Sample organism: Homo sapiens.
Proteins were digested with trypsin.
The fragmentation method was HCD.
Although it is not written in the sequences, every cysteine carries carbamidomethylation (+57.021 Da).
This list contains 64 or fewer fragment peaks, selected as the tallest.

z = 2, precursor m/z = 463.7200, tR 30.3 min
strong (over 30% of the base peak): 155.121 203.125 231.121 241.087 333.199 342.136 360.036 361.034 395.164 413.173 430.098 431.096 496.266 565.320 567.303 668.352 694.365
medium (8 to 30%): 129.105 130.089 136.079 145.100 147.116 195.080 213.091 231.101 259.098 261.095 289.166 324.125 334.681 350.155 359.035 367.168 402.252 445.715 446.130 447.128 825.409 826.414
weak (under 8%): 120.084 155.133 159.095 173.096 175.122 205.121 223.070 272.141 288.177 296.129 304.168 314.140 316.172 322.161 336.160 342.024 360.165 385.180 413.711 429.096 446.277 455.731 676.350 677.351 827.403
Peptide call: EETAYWK - 90%
PTMs: none
Formula: C43H59N9O14
Monoisotopic mass: 925.4181 Da
Precursor mass error: +7.9 ppm
Explained intensity: 25%
Cleavages seen: 4 of 6
Species: Homo sapiens
Neutral mass: 925.425 Da
Residues the ladder does not order: A4-Y5
Fragment assignments:
y1-NH3 130.089
Y immonium 136.079
y1 147.116
a2 231.101
b2-H2O 241.087
y2-NH3 316.172
y2 333.199
b3-H2O 342.136
b4-H2O 413.173
y4 567.303
y5 668.352